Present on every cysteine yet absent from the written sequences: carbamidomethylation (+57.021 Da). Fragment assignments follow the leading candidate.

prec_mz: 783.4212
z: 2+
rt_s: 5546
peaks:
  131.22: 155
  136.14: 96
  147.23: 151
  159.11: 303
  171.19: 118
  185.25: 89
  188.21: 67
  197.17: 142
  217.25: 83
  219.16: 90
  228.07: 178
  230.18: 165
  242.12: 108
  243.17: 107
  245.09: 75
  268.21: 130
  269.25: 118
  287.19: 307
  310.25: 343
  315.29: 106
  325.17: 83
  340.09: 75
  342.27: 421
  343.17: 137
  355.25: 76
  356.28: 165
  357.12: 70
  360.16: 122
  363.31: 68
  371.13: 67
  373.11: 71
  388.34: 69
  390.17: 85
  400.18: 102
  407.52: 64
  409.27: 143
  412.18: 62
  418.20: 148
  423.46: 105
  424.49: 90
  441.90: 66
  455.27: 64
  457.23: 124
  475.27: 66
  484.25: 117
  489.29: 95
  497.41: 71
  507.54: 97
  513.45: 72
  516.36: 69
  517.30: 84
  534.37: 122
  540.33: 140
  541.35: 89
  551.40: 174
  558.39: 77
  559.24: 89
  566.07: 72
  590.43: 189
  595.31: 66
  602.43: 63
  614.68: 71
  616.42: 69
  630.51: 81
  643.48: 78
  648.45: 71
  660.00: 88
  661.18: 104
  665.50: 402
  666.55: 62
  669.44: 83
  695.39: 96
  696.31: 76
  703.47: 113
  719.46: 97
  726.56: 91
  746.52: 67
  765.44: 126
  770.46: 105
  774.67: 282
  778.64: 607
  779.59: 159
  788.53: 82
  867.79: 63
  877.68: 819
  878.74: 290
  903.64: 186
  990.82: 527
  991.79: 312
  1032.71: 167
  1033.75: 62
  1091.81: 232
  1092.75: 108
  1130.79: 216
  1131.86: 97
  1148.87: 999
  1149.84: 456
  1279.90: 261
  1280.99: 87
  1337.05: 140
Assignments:
131.22 a_2
136.14 imm. Y
147.23 y_1
159.11 b_2
230.18 b_3
287.19 b_4
310.25 y_2
400.18 b_5-H2O
418.20 b_5
423.46 y_3
457.23 b_6-H2O
475.27 b_6
534.37 y_4-NH3
551.40 y_4
558.39 b_7-H2O
566.07 y_10-H2O++
648.45 y_5-NH3
665.50 y_5
666.55 y_5 iso1
770.46 b_9-H2O
774.67 prec-H2O++
778.64 y_6
779.59 y_6 iso1
788.53 b_9
877.68 y_7
878.74 y_7 iso1
990.82 y_8
991.79 y_8 iso1
1091.81 y_9
1092.75 y_9 iso1
1130.79 y_10-H2O
1131.86 y_10-H2O iso1
1148.87 y_10
1149.84 y_10 iso1
1279.90 y_11
1280.99 y_11 iso1
1337.05 y_12
Best match: SAAGMGTLVLNQLYK
Certainty: confident, 99%
Elemental formula: C69H116N18O21S; Calculated monoisotopic mass: 1564.8283 Da; Mass error: -0.3 ppm; Explained intensity: 58%; Bonds covered: 13 of 14; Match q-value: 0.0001; From protein: DNA gyrase subunit A (gyrA, Q9RT53); Residues: 305-319; Residues whose order the peaks leave open: S1-A2

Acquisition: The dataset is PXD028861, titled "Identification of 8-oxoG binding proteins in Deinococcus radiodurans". This sample is of Deinococcus radiodurans R1 = ATCC 13939 = DSM 20539 origin. Digestion was done with trypsin. Ions fragmented via HCD. Expect fragment mass errors of up to 0.5 m/z.